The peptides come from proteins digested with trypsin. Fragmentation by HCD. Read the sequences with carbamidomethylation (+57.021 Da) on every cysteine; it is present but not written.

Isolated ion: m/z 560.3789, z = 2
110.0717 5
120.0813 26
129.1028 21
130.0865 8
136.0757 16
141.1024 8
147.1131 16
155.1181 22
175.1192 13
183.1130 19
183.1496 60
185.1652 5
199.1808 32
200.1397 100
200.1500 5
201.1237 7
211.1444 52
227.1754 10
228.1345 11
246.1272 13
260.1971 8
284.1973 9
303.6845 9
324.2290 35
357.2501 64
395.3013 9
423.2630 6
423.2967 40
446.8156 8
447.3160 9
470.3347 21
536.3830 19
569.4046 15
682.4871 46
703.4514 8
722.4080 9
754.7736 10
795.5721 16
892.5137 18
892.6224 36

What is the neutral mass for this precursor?
With 1.00728 as the proton mass, (m/z − 1.00728) × 2 = 1118.743 Da.

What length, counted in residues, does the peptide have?
Residues: 10.

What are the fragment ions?
129.1028 y1-H2O+
130.0865 y1-NH3+
147.1131 y1+
183.1496 int. IP-CO
200.1397 a2+
211.1444 int. IP
228.1345 b2+
260.1971 y2+
324.2290 int. IPI
357.2501 y3+
423.2967 int. PIIV
446.8156 y8++
447.3160 y8++ isotope
470.3347 y4+
536.3830 int. PIIVL
569.4046 y5+
682.4871 y6+
795.5721 y7+
892.6224 y8+

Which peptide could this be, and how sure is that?
NIPIIVLPLK
Chance of being right: 0.99
Likely co-fragmented peptide: ILGLLDAYLK/2 at m/z 559.84, with b2+ 227.1754, b3+ 284.1973, y3+ 423.2630, y6+ 722.4080, y8+ 892.5137